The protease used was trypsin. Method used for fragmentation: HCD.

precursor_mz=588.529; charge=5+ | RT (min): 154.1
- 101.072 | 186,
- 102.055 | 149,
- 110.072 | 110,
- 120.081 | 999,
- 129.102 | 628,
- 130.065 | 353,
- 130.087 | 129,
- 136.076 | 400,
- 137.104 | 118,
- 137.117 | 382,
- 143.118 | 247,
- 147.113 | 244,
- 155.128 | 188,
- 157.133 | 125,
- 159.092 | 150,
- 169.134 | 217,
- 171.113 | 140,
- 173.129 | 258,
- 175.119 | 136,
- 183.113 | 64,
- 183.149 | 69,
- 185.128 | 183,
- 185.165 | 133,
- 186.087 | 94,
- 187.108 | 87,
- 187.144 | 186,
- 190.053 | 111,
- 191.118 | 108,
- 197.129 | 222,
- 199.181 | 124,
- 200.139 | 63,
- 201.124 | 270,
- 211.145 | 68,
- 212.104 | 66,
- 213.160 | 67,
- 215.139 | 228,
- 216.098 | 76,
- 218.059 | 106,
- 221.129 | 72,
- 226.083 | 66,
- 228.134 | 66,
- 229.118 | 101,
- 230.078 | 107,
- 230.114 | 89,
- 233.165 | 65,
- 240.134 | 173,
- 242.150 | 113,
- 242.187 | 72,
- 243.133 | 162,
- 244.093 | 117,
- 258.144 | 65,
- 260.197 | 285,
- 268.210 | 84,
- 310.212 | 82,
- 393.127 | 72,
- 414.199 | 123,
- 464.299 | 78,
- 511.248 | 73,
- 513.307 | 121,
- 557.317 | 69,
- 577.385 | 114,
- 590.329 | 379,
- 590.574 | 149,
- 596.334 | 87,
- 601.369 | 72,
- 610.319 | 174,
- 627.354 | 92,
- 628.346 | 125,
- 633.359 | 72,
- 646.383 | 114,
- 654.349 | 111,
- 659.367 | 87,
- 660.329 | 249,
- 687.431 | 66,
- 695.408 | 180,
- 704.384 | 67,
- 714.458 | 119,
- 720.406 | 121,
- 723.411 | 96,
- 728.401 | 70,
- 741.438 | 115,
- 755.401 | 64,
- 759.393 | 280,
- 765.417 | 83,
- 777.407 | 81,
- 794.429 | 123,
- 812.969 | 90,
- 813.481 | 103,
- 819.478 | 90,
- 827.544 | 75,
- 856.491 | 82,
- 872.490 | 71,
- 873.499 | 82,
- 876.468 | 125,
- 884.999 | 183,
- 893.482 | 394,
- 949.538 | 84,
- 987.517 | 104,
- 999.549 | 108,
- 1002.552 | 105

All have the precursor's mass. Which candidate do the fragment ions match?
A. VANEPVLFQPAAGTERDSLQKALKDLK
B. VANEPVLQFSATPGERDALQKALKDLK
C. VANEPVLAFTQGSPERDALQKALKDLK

VANEPVLAFTQGSPERDALQKALKDLK, option C.

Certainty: 0.99
Ions assigned:
- 101.072: Q immonium
- 102.055: E immonium
- 120.081: F immonium
- 129.102: y1-H2O+
- 130.087: y1-NH3+
- 143.118: a2+
- 147.113: y1+
- 171.113: b2+
- 242.187: y2-H2O+
- 260.197: y2+
- 310.212: internal-PVL
- 414.199: b4+
- 511.248: b5+
- 590.329: y16+++
- 610.319: b6+
- 687.431: y6+
- 695.408: a7+
- 723.411: b7+
- 777.407: b8-NH3+
- 794.429: b8+
- 812.969: y14++
- 856.491: y15++
- 884.999: y16++
- 999.549: y18++